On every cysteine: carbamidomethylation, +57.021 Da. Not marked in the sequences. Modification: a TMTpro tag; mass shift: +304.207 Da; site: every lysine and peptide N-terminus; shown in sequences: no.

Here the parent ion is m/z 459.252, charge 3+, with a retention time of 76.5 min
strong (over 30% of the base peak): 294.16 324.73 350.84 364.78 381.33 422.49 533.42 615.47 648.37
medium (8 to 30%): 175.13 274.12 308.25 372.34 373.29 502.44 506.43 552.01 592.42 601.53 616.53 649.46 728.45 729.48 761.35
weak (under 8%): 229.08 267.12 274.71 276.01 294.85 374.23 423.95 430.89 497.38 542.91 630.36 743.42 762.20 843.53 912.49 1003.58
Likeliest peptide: EVPEDEVVR
Probability correct: 99%
PTMs: only the fixed ones
Molecular formula: C53[13C]7H99N13[15N]2O21
Explained intensity: 38%
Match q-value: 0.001
From protein: Protein LYRIC (Mtdh, Q80WJ7)
Location: 133-141
Observed mass: 1374.734 Da
Order not fixed by the main ion series: E1-V2, E4-E6
Annotation: 175.13 is y1, 274.12 is y2, 373.29 is y3, 843.53 is y7, 422.49 is y7(2+), 533.42 is b2, 630.36 is b3, 1003.58 is b6, 552.01 is b7(2+), 601.53 is b8(2+), 728.45 is y6-H2O, 364.78 is y6-H2O(2+), 542.91 is b7-H2O(2+), 592.42 is b8-H2O(2+), 502.44 is b6(2+) or y4, 374.23 is y3 M+1, 729.48 is y6-H2O M+1

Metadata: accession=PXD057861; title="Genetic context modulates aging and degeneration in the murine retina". Material from Mus musculus was analysed. Sample details: material: retina; mixed conditions: nine mouse strains at 4, 12 and 18 months, both sexes, plus pooled carrier channel. Digested with trypsin. The instrument in this experiment was Orbitrap Eclipse; ions were fragmented by CID. Fragment tolerance: 0.5 m/z.